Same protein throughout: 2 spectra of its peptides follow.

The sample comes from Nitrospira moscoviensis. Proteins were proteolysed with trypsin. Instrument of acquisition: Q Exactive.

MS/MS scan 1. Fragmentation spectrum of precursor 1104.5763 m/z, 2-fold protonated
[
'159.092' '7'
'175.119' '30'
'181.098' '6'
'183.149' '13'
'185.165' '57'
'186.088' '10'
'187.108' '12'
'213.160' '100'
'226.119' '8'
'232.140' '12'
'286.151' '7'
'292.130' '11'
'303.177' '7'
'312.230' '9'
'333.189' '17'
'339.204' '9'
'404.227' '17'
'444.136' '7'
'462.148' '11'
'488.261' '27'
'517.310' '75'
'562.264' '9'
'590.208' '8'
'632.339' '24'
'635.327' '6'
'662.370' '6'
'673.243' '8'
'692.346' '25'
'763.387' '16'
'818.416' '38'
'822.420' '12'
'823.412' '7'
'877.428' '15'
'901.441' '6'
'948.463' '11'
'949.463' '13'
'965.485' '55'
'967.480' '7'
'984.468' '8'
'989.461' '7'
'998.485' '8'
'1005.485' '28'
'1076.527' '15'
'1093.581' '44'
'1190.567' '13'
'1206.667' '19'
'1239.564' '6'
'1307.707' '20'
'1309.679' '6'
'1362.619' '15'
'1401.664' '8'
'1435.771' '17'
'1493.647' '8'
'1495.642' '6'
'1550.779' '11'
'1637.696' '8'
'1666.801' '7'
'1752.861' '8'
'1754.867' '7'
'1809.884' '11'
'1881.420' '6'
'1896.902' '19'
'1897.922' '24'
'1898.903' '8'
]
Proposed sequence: VLVSGSDDQTIKFWDLATGR, probability 99%
Marked peaks:
imm. W	159.09
y1	175.12
a2	185.17
int VS	187.11
b2	213.16
y2	232.14
b3	312.23
y3	333.19
y4	404.23
y5	517.31
int FWDL	562.26
y6	632.34
y7	818.42
y8-NH3	948.46
y8	965.49
b10-H2O	984.47
y18(2+)	998.49
y9	1093.58
y10	1206.67
y11	1307.71
y12	1435.77
y15	1752.86
y16	1809.88
y17	1896.90

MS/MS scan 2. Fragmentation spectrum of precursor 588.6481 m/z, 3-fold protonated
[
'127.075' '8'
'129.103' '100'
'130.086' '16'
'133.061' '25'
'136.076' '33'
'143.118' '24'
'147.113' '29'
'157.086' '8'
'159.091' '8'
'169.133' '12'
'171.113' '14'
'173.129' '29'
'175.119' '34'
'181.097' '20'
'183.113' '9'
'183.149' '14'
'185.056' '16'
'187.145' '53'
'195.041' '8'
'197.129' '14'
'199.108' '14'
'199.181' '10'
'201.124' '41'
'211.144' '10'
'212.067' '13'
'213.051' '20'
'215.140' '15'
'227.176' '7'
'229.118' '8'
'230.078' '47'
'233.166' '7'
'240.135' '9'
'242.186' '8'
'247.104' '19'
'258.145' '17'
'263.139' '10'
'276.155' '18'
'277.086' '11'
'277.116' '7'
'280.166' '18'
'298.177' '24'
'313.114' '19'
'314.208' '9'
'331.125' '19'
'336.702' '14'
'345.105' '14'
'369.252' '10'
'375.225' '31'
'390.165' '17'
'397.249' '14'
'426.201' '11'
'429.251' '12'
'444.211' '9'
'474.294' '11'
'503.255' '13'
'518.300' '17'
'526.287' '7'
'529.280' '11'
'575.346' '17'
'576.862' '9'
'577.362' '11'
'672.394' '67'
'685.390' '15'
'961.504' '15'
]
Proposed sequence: DNTIKLFEMPTVVEK, probability 99%
Marked peaks:
y1-H2O	129.10
y1-NH3	130.09
y1	147.11
b2-H2O	212.07
b2-NH3	213.05
b2	230.08
y2-H2O	258.15
y2	276.16
int PTV-H2O	280.17
int PTV	298.18
b3-H2O	313.11
b3	331.13
y6(2+)	336.70
y3	375.23
int PTVV	397.25
b4-H2O	426.20
b4	444.21
y4	474.29
int KLFE	518.30
int PTVVE	526.29
y5	575.35
y6	672.39
b6	685.39
b8	961.50

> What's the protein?
Uncharacterized protein (NITMOv2_3628, A0A0K2GGD6).

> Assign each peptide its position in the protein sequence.
DNTIKLFEMPTVVEK (268-282), VLVSGSDDQTIKFWDLATGR (303-322).

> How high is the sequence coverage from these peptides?
35/366 residues (10%).